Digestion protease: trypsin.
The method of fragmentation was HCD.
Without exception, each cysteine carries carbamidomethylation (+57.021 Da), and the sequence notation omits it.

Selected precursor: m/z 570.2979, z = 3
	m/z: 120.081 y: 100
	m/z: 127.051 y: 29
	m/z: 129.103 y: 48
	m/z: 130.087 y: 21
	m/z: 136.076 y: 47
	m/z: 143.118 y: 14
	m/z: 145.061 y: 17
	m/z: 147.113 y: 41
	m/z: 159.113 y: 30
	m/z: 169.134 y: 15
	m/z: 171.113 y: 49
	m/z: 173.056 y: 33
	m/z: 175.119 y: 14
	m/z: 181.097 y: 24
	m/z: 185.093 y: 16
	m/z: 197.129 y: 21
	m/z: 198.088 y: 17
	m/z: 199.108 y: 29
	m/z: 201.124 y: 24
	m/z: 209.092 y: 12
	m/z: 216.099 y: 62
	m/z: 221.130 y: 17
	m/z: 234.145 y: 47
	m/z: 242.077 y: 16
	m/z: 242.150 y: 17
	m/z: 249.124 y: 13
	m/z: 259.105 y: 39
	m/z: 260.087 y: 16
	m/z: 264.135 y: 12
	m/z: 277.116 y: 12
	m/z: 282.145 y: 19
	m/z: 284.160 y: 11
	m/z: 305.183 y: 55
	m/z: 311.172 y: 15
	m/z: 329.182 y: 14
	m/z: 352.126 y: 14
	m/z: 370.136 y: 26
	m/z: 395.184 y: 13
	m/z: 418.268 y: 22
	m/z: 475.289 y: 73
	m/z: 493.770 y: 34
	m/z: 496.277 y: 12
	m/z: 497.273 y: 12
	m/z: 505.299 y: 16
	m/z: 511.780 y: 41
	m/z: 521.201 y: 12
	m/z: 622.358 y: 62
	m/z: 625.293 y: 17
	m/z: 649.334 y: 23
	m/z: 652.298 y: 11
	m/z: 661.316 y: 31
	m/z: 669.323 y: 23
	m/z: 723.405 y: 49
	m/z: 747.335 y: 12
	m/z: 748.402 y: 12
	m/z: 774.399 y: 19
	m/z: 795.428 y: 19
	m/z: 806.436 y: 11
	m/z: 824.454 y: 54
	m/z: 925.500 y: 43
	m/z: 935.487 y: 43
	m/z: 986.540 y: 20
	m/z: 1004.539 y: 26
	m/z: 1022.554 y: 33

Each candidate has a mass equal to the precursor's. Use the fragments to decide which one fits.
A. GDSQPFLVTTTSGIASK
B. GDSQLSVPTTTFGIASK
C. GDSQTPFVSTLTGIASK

B, peptide GDSQLSVPTTTFGIASK.

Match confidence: confident, 99%
Ions assigned:
* 120.081 = imm F
* 129.103 = y(1)-H2O
* 130.087 = y(1)-NH3
* 143.118 = GI-CO internal
* 145.061 = a(2)
* 147.113 = y(1)
* 169.134 = VP-CO internal
* 171.113 = GI internal
* 173.056 = b(2)
* 181.097 = PT-H2O internal
* 197.129 = VP internal
* 198.088 = SQ-H2O internal
* 199.108 = PT internal
* 201.124 = y(4)-NH3++
* 216.099 = SQ internal
* 221.130 = TF-CO internal
* 234.145 = y(2)
* 242.077 = b(3)-H2O
* 242.150 = QL internal
* 249.124 = TF internal
* 260.087 = b(3)
* 284.160 = SVP internal
* 305.183 = y(3)
* 311.172 = SQL-H2O internal
* 329.182 = SQL internal
* 370.136 = b(4)-H2O
* 418.268 = y(4)
* 475.289 = y(5)
* 511.780 = y(10)++
* 622.358 = y(6)
* 669.323 = b(7)-H2O
* 723.405 = y(7)
* 806.436 = y(8)-H2O
* 824.454 = y(8)
* 925.500 = y(9)
* 1004.539 = y(10)-H2O
* 1022.554 = y(10)